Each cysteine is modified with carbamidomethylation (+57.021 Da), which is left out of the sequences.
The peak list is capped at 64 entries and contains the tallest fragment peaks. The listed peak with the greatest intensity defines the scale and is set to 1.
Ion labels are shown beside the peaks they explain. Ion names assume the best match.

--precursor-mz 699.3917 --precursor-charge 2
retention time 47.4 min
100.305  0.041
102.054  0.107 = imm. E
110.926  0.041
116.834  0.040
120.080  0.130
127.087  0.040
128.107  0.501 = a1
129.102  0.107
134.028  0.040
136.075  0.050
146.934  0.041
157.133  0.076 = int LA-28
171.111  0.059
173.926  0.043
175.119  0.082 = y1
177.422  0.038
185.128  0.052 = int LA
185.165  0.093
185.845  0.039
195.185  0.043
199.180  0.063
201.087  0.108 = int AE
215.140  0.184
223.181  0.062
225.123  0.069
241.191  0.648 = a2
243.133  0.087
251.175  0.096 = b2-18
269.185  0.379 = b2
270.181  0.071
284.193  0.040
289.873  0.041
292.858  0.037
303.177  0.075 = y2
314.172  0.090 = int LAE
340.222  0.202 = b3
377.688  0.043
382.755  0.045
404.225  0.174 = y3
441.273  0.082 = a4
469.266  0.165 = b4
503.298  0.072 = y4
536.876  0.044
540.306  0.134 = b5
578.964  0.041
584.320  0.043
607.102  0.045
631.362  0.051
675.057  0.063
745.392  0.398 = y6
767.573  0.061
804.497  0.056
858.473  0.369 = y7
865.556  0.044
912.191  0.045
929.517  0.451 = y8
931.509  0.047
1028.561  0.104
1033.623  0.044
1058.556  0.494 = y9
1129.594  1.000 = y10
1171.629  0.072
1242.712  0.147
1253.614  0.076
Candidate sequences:
- [Acetyl]-LLAEALNQVTQR: very strong
Modified residues: acetylation on the N-terminus | Elemental formula: C60H104N18O20 | Calculated mass: 1396.7674 Da | Matched intensity: 69% | Organism: Homo sapiens | Precursor neutral mass: 1396.769 Da | Order not fixed by the main ion series: L1-L2, N7-Q8

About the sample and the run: Derived from Homo sapiens. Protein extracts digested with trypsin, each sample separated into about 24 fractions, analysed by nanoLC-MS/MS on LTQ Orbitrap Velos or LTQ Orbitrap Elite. Protein cleavage by trypsin. Fragmentation type: HCD.